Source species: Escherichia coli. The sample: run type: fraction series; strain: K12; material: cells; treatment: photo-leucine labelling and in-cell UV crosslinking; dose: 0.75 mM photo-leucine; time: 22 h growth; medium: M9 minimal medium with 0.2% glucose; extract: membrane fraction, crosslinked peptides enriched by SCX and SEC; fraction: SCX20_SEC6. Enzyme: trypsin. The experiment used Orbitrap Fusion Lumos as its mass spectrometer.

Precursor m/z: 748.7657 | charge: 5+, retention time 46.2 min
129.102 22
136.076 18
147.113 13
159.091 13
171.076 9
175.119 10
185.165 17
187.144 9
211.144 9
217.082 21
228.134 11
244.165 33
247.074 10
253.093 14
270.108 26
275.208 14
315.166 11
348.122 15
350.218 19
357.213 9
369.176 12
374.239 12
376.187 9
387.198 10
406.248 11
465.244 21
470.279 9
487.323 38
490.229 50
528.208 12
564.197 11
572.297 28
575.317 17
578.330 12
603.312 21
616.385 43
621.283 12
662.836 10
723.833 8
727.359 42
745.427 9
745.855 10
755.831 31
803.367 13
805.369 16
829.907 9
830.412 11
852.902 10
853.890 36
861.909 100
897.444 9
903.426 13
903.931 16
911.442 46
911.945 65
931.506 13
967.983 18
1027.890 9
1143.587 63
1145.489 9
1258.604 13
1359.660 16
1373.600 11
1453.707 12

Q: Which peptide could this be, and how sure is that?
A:
* VIHDISEM(+15.99)NRIEPGDVLVTDMTDPDWEPIMKK 99%

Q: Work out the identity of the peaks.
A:
y1-H2O	129.102
y1	147.113
immonium W	159.091
a2	185.165
PI internal	211.144
SE internal	217.082
DM internal	247.074
HD internal	253.093
PGD internal	270.108
y2	275.208
TDM internal	348.122
b3	350.218
PGDV internal	369.176
y3	406.248
b4	465.244
PIMK internal	470.279
PDWE internal	528.208
y9²⁺	572.297
b5	578.330
y5	616.385
b11²⁺	662.836
b12²⁺	727.359
y6	745.427
y12²⁺	745.855
y13²⁺	803.367
b15-H2O²⁺	852.902
y14²⁺	853.890
b15²⁺	861.909
y15²⁺	903.426
y15²⁺ iso1	903.931
b16²⁺	911.442
b16²⁺ iso1	911.945
y7	931.506
b17²⁺	967.983
y9	1143.587
y10	1258.604
y11	1359.660
b12	1453.707

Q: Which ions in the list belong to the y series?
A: y1, y2, y3, y5, y6, y7, y9, y10, y11, y12, y13, y14 and y15.

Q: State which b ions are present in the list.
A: b3, b4, b5, b11, b12, b15, b16 and b17.

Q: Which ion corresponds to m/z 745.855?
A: Ion: y12²⁺. m/z: 745.855. Corresponds to the last 12 residues (MTDPDWEPIMKK), charge 2+.

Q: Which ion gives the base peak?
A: The ion b15²⁺ accounts for m/z 861.909: the first 15 residues (VIHDISEMNRIEPGD), charge 2+.